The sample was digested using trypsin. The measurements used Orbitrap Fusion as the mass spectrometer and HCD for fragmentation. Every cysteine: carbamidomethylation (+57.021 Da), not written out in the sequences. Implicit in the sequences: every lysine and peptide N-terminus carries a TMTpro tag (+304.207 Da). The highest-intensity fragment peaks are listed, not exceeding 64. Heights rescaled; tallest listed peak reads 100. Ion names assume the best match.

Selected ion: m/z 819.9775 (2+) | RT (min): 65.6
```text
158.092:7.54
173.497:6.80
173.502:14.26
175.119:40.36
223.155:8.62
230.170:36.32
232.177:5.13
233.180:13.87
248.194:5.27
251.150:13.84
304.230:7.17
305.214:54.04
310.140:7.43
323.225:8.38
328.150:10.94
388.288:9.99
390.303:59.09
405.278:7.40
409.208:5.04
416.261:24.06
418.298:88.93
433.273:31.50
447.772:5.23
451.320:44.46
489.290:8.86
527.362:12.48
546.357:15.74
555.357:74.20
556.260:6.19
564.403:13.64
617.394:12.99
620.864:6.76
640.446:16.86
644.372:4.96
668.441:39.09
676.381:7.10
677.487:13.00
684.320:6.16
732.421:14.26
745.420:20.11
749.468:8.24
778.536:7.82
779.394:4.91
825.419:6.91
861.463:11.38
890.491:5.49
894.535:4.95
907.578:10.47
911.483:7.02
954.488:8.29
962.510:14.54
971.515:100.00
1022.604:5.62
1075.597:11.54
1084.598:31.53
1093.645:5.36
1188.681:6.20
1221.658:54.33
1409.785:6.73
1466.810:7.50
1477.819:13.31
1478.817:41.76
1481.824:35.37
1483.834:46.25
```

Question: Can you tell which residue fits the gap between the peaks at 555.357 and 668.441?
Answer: The match is leucine or isoleucine (L/I): gap 113.084, residue mass 113.084.

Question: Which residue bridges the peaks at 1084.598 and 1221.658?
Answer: Taking the difference yields 137.060, in agreement with histidine (H), residue mass 137.059.

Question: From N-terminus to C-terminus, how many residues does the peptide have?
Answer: 11 amino acid residues.

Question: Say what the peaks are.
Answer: y(1) +R (175.119), y(3) +QL (416.261), y(5) +VE (644.372), y(6) +T (745.420), y(8) +PE (971.515), y(9) +L (1084.598), y(10) +H (1221.658), b(1) +I (418.298), b(2) +H (555.357), b(3) +L (668.441), b(5) +PE (894.535), b(5)++ (447.772), b(9)++ (676.381), y(1)-NH3 (158.092), y(8)-NH3 (954.488), b(6)-H2O++ (489.290), a(1) (390.303), a(2) (527.362), a(3) (640.446), int. HL-CO (223.155), int. HL (251.150), int. PET-H2O (310.140), int. PET (328.150), int. PETVE (556.260), int. PETVEQ (684.320), tag ion (305.214)

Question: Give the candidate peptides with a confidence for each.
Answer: IHLPETVEQLR (99%)
Likely interfering peptide: QLADETLLK (2+), giving y(1) (451.320), b(2) (546.357), y(2) (564.403), b(3) (617.394), y(3) (677.487), b(4) (732.421), y(4) (778.536), b(5) (861.463), y(5) (907.578), b(6) (962.510), y(6) (1022.604), b(7) (1075.597), y(7) (1093.645), b(8) (1188.681)